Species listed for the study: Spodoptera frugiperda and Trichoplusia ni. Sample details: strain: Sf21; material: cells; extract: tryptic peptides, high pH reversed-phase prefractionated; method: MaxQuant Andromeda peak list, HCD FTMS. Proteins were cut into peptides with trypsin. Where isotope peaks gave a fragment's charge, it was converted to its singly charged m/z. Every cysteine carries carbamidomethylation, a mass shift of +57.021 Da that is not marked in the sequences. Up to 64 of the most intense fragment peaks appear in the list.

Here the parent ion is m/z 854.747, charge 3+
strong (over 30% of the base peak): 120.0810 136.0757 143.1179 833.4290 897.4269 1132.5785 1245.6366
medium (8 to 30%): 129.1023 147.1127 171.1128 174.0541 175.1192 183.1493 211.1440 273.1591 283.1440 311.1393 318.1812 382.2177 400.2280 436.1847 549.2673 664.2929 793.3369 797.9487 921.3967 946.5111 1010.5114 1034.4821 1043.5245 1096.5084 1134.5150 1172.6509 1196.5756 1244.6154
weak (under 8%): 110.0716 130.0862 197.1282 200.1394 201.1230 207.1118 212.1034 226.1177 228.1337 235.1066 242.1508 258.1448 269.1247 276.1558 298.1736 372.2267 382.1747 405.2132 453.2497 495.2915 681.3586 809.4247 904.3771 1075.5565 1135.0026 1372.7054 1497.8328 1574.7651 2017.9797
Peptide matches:
#1 GLFYAVW[Trp->Kynurenin]M[Oxidation]SDKPLIQEDLCEK (high, 85%)
#2 something else (very low, 15%)
Molecular formula: C115H176N26O36S2 | Calculated monoisotopic mass: 2561.2182 Da | Share of listed intensity explained: 53% | Bond coverage: 13 of 20 | Protein: Ribosomal RNA processing protein 1 homolog (LOC118280396, A0A9R0E2L4) | Position in protein: 104-124 | Neutral mass: 2561.219 Da | Order not fixed by the main ion series: G1-L2, Y4-M8, S9-D10, P12-L13
Fragment annotation:
| m/z | ion |
|---|---|
| 120.0810 | imm(F) |
| 136.0757 | imm(Y) |
| 143.1179 | a_2+ |
| 129.1023 | y_1-H2O+ |
| 171.1128 | b_2+ |
| 1196.5756 | y_19++ |
| 1244.6154 | y_10+ |
| 283.1440 | internal FY-CO |
| 318.1812 | b_3+ |
| 436.1847 | y_3+ |
| 549.2673 | y_4+ |
| 921.3967 | y_7+ |
| 311.1393 | internal FY |
| 183.1493 | internal PL-CO |
| 793.3369 | y_6+ |
| 211.1440 | internal PL |
| 1034.4821 | y_8+ |
| 664.2929 | y_5+ |
| 147.1127 | y_1+ |
| 242.1508 | internal IQ |
| 235.1066 | internal YA |
| 276.1558 | y_2+ |
| 258.1448 | y_2-H2O+ |
| 904.3771 | y_7-NH3+ |
| 382.1747 | internal FYA |
| 1372.7054 | y_11+ |
| 2017.9797 | y_17-CH4SO+ |
| 130.0862 | y_1-NH3+ |
| 207.1118 | internal YA-CO |
| 1574.7651 | y_13+ |